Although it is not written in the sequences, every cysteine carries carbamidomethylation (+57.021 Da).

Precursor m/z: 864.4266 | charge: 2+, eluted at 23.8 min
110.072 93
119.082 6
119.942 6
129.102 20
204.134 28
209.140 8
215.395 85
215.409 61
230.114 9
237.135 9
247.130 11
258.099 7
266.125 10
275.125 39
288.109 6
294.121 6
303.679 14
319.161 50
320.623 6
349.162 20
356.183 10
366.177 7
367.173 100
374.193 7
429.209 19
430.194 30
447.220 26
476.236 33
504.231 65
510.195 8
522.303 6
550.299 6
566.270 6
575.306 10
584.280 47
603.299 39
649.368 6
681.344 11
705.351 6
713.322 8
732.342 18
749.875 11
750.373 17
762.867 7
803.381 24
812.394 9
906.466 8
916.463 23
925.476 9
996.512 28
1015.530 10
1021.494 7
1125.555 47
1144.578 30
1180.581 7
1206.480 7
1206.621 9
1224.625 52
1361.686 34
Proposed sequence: TQHHVEALVEHQN(+0.98)GK
Confidence in the match: firm, 99%
Other contenders: -
PTMs: deamidation on N13
Formula: C73H114N24O25
Error: -0.0 ppm
Explained intensity: 80%
From protein: Large ribosomal subunit protein uL18m (MRPL18, Q9H0U6)
Position in protein: 86-100
Species: Homo sapiens
Precursor neutral mass: 1726.839 Da
Order not fixed by the main ion series: T1-Q2, G14-K15
Peak annotations:
110.072 93 Imm-H
119.082 6 none
119.942 6 none
129.102 20 y1-H2O
204.134 28 y2
209.140 8 int HV-CO
215.395 85 none
215.409 61 none
230.114 9 b2
237.135 9 int HV
247.130 11 int HH-CO
258.099 7 none
266.125 10 int QH
275.125 39 int HH
288.109 6 none
294.121 6 none
303.679 14 none
319.161 50 y3
320.623 6 none
349.162 20 b3-H2O
356.183 10 none
366.177 7 int HVE
367.173 100 b3
374.193 7 int HHV
429.209 19 y4-H2O
430.194 30 y4-NH3
447.220 26 y4
476.236 33 a4
504.231 65 b4
510.195 8 int EHQN(+0.98)
522.303 6 none
550.299 6 none
566.270 6 none
575.306 10 a5
584.280 47 y5
603.299 39 b5
649.368 6 none
681.344 11 y12++
705.351 6 b12++
713.322 8 y6
732.342 18 b6
749.875 11 y13++
750.373 17 y13++ 13C
762.867 7 b13++
803.381 24 b7
812.394 9 y7
906.466 8 none
916.463 23 b8
925.476 9 y8
996.512 28 y9
1015.530 10 b9
1021.494 7 none
1125.555 47 y10
1144.578 30 b10
1180.581 7 none
1206.480 7 none
1206.621 9 y11-H2O
1224.625 52 y11
1361.686 34 y12

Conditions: Recorded for this sample: material: SDS-PAGE gel band of immunoprecipitate; treatment: immunoprecipitation with monoclonal antibody; extract: antibody pull-down, in-gel digest. Proteins were digested with trypsin. For these spectra the fragmentation method was HCD.